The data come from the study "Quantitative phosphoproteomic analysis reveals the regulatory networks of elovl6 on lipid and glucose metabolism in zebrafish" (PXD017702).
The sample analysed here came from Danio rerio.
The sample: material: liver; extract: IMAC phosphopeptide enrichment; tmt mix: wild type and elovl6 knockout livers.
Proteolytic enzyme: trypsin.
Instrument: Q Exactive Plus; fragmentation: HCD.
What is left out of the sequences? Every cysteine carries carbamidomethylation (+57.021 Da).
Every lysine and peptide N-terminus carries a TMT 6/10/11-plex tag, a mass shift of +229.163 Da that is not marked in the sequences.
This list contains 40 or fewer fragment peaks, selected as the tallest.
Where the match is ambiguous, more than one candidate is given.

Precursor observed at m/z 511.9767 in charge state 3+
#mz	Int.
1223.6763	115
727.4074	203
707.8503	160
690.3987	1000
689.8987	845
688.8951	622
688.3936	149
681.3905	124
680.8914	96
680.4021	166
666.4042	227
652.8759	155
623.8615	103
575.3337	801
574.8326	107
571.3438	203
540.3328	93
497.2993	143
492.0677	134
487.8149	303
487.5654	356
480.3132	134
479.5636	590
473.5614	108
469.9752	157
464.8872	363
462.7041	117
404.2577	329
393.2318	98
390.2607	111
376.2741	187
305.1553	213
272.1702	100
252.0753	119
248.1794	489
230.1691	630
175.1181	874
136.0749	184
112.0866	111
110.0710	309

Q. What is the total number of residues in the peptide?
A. The peptide has 10 residues.

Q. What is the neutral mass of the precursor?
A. From (m/z − 1.00728) × 3 we get 1532.908 Da.

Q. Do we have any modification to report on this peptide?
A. No, nothing to report.

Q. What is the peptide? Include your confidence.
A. YGKPTSGPIR - 0.99

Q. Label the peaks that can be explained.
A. 175.1181 -> y1; 575.3337 -> b7²⁺; 230.1691 -> whole tag; 404.2577 -> b3²⁺; 571.3438 -> y9²⁺; 727.4074 -> y7; 136.0749 -> imm Y; 680.4021 -> b9²⁺; 112.0866 -> imm R-NH3; 623.8615 -> b8²⁺; 393.2318 -> b1

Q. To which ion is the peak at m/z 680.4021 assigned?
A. Ion: b9²⁺. m/z: 680.4021. Corresponds to the first 9 residues (YGKPTSGPI), charge 2+.